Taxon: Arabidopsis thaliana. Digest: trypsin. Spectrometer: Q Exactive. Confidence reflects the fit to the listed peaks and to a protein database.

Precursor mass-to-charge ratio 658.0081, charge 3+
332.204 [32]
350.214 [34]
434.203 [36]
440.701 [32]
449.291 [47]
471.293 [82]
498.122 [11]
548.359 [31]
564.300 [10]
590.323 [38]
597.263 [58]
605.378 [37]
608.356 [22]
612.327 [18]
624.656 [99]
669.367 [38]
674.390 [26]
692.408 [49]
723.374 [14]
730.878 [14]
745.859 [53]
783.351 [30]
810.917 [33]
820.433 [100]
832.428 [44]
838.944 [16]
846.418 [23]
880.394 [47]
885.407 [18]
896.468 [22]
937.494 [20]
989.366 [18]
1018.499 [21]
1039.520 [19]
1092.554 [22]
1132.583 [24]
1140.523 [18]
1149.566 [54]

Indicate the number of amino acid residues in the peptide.
A total of 19 residues.

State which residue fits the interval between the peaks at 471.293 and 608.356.
The gap comes to 137.063. The residue that fits is histidine (H), residue mass 137.059.

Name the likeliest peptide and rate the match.
1) HIVVVGSMGGTNPDHPLNK (0.99)

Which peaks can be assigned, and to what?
{"471.293": "y4", "608.356": "y5 +H", "723.374": "y6 +D", "820.433": "y7 +P", "1092.554": "y10 +GTN", "1149.566": "y11 +G", "350.214": "b3 +HIV", "449.291": "b4 +V", "548.359": "b5 +V", "605.378": "b6 +G", "692.408": "b7 +S", "937.494": "b10 +MGG", "1018.499": "y9-NH3", "332.204": "b3-H2O", "674.390": "b7-H2O"}

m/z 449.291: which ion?
m/z 449.291 corresponds to b4, i.e. the first 4 residues (HIVV), charge 1+.

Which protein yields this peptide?
Uncharacterized protein At5g02240 (At5g02240, Q94EG6), residues 127 to 145 (other genes whose proteins hold it: 4).

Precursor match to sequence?
Compared with the calculated m/z (658.0072), the error amounts to +1.4 ppm.